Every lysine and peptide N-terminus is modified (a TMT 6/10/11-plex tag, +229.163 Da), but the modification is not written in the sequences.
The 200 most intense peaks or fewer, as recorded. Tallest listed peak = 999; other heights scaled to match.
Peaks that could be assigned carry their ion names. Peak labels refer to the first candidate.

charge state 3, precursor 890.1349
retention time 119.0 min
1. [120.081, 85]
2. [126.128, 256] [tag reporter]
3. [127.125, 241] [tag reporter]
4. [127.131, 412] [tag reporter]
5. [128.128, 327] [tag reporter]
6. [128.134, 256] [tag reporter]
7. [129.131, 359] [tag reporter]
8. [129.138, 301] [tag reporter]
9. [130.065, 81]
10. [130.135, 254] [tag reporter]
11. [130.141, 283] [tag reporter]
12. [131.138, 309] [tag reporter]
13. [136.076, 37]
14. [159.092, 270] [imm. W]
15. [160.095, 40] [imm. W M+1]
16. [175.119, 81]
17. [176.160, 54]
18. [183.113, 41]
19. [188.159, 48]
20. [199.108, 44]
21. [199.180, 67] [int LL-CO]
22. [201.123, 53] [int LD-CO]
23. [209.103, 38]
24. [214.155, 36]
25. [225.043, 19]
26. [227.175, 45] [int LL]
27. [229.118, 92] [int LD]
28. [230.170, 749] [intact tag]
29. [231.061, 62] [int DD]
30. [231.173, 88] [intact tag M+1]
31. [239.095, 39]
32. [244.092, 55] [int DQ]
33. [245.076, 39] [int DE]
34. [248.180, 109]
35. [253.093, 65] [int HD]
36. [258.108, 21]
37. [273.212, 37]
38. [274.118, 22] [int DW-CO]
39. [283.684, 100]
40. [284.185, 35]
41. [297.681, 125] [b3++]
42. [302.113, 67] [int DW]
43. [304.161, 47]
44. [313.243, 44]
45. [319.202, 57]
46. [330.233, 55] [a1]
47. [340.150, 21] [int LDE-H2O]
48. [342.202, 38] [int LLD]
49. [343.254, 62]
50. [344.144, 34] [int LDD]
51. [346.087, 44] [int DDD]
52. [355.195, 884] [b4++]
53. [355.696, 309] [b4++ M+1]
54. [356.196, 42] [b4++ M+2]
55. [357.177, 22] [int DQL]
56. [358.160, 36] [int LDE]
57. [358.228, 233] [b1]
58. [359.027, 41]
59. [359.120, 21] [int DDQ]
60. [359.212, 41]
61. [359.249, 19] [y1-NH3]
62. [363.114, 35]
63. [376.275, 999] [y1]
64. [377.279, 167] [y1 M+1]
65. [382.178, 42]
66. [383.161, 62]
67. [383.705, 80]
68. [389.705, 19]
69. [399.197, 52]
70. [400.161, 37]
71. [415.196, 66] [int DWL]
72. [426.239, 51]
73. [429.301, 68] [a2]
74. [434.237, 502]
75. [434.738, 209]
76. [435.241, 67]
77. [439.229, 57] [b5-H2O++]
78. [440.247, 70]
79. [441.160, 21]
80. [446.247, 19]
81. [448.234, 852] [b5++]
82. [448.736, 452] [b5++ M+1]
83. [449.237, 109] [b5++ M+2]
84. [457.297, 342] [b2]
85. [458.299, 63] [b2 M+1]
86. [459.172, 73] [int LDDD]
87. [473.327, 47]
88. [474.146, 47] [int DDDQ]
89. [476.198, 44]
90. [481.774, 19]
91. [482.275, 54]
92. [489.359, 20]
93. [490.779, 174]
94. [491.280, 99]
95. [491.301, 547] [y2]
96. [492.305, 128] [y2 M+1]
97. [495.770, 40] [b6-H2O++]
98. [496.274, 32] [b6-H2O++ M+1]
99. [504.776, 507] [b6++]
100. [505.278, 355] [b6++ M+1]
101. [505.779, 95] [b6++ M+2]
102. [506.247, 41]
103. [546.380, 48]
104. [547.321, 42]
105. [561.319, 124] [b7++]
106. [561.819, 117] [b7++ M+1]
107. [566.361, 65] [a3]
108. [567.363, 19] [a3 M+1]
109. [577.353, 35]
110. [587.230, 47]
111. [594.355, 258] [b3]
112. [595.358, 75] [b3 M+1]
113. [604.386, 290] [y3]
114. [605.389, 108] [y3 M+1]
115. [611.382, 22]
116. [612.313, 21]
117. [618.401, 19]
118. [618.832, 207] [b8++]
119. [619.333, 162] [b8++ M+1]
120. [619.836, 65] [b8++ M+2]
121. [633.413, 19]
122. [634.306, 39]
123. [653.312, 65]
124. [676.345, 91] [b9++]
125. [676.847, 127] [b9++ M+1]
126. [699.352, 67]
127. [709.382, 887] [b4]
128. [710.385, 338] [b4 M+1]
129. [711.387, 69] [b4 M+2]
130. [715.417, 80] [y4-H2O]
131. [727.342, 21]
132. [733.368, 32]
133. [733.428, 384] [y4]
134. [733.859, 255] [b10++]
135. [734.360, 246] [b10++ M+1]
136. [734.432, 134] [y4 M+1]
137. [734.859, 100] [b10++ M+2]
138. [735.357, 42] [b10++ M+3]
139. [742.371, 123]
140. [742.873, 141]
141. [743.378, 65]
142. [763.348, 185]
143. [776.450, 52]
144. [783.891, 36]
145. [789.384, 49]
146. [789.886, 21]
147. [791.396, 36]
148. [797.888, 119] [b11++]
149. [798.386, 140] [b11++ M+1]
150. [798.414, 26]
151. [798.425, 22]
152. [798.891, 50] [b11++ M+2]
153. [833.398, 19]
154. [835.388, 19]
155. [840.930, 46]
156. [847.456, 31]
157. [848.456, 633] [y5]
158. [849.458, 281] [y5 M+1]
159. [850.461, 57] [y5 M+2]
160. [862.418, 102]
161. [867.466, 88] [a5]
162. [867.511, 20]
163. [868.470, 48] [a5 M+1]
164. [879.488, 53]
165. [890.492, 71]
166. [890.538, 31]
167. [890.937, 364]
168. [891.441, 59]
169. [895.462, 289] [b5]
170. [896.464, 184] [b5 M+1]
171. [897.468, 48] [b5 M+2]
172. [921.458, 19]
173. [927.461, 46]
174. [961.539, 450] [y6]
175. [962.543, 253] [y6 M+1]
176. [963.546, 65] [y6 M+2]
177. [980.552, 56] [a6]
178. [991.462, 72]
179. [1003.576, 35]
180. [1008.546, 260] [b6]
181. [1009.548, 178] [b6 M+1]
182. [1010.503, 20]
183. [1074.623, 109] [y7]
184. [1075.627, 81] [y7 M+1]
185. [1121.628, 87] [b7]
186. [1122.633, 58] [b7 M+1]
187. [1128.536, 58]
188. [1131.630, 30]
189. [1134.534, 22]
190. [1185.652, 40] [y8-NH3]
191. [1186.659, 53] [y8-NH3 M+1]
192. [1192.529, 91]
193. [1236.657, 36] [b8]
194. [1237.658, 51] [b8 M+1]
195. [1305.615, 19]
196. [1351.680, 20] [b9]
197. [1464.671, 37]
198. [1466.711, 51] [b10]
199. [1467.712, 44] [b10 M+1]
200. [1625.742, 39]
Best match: QVHDWLLDDDQLLDEIDK
Posterior probability: 0.99
Formula: C113[13C]8H188N26[15N]2O39; Monoisotopic mass: 2667.3798 Da; Precursor error: +1.2 ppm; Matched intensity: 78%; Bond coverage: 17 of 17; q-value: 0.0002; Neutral mass: 2667.383 Da

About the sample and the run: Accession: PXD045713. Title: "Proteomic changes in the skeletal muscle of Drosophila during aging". The sample was obtained from Drosophila melanogaster. Sample details: run type: fraction series; strain: w1118; material: thorax (skeletal muscle), male; mixed conditions: age 1 week and 8 weeks; fraction: 8. Proteins were digested with trypsin. Note that the data were acquired on Orbitrap Fusion with HCD fragmentation.